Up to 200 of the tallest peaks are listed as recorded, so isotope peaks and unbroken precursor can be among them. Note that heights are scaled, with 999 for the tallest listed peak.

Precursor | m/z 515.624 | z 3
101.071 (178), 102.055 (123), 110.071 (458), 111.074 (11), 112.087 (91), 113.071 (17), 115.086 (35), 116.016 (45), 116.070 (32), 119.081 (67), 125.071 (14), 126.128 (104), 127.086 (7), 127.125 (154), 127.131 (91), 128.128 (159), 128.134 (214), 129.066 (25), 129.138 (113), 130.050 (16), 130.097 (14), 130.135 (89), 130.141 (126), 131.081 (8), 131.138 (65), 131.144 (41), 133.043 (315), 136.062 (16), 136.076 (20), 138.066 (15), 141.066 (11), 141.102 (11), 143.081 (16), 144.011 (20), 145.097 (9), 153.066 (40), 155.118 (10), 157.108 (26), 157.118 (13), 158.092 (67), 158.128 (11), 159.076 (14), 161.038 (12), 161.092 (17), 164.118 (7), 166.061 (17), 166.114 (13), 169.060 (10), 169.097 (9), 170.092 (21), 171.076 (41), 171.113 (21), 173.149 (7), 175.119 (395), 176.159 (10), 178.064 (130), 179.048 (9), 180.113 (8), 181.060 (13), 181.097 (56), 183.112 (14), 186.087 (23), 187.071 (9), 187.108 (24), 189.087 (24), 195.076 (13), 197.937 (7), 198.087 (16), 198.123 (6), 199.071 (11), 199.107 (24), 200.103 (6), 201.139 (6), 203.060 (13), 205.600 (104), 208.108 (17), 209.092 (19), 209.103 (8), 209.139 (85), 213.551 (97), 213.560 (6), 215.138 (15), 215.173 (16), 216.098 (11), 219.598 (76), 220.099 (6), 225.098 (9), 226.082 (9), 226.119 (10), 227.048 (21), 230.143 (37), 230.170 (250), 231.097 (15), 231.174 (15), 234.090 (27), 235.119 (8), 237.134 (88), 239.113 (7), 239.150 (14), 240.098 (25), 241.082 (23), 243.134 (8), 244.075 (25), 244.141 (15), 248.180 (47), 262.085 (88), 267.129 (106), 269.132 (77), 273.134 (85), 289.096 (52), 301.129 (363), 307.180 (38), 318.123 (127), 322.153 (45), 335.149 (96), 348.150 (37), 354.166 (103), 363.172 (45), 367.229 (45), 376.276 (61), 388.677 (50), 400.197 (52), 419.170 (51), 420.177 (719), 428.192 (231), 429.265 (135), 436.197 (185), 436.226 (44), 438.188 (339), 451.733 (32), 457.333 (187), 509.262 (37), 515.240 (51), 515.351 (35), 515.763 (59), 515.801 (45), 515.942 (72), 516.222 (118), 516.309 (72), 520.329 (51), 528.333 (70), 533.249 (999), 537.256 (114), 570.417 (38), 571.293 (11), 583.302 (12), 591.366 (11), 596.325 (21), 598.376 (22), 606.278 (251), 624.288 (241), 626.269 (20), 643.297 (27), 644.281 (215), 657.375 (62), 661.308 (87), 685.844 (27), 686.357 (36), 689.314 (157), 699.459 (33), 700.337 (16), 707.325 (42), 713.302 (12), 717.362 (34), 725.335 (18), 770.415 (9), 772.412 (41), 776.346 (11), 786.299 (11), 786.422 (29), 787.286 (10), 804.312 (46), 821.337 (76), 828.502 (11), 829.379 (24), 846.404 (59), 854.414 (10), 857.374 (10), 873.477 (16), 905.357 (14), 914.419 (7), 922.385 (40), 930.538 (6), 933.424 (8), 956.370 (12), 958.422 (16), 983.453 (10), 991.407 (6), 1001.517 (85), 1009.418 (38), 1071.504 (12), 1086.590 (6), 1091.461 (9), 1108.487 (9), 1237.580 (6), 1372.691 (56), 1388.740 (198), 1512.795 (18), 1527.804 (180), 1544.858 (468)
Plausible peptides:
1. K(+229.16)VLEEEEQRR [0.80]
2. none of these [0.20]
Precursor neutral mass: 1543.850 Da
Interpreted peaks: [(101.071, "imm(Q)"), (102.055, "imm(E)"), (112.087, "imm(R-NH3)"), (126.128, "tag reporter"), (127.125, "tag reporter"), (127.131, "tag reporter"), (128.128, "tag reporter"), (128.134, "tag reporter"), (129.138, "tag reporter"), (130.135, "tag reporter"), (130.141, "tag reporter"), (131.138, "tag reporter"), (131.144, "tag reporter"), (157.108, "y1-H2O"), (158.092, "y1-NH3"), (166.114, "y2 2+"), (175.119, "y1"), (230.143, "y3 2+"), (230.170, "tag ion"), (231.174, "tag ion isotope"), (457.333, "b2"), (570.417, "b3"), (571.293, "y4-NH3"), (699.459, "b4"), (700.337, "y5-NH3"), (717.362, "y5"), (828.502, "b5"), (829.379, "y6-NH3"), (846.404, "y6"), (958.422, "y7-NH3"), (1071.504, "y8-NH3"), (1086.590, "b7"), (1544.858, "p")]

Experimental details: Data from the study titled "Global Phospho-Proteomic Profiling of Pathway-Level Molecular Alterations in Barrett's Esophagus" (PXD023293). The origin of the sample is Homo sapiens. Recorded for this sample: material: esophageal biopsy; multiplexed: Barrett's esophagus, paired adjacent normal and non-Barrett's control biopsies. Proteolysis was carried out with trypsin. Instrument: Q Exactive HF-X. Fragment peaks have been charge-reduced to 1+ wherever their charge could be determined.